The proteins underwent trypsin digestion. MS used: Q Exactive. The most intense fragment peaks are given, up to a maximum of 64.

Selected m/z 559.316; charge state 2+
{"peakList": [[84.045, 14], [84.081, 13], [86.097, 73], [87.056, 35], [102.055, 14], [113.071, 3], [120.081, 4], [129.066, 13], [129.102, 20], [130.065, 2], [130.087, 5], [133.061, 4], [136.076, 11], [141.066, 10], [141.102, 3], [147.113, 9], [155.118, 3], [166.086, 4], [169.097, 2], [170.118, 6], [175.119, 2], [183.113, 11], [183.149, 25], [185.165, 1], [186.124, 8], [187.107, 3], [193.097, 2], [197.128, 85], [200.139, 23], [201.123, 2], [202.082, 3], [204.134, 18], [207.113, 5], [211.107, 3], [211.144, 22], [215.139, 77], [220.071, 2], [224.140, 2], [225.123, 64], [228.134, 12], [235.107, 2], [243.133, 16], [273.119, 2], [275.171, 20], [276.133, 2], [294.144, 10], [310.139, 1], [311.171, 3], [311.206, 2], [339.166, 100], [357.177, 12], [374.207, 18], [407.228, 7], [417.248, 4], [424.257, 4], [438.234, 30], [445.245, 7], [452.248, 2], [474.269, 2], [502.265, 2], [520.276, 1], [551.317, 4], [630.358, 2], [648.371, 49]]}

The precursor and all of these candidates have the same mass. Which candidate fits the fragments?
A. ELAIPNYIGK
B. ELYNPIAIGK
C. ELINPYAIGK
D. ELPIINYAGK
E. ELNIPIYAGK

E (ELNIPIYAGK). Matched b and y ions per candidate: 3 for A, 3 for B, 5 for C, 5 for D and 8 for E.

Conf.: 99%
Peak annotations: 339.166 -> b3-18 | 215.139 -> a2 | 86.097 -> imm L/I | 225.123 -> b2-18 | 648.371 -> y6 | 87.056 -> imm N | 438.234 -> y4 | 183.149 -> internal IP-28 | 200.139 -> internal LN-28 | 211.144 -> internal IP | 275.171 -> y3 | 129.102 -> y1-18 | 374.207 -> internal PIY | 204.134 -> y2 | 243.133 -> b2 | 84.045 -> imm E-18 | 102.055 -> a1 | 84.081 -> imm K-17 | 129.066 -> internal AG | 228.134 -> internal LN | 357.177 -> b3 | 136.076 -> imm Y | 147.113 -> y1 | 186.124 -> y2-18 | 445.245 -> internal PIYA | 130.087 -> y1-17 | 207.113 -> internal YA-28 | 551.317 -> y5 | 187.107 -> y2-17 | 235.107 -> internal YA | 452.248 -> b4-18 | 502.265 -> internal PIYAG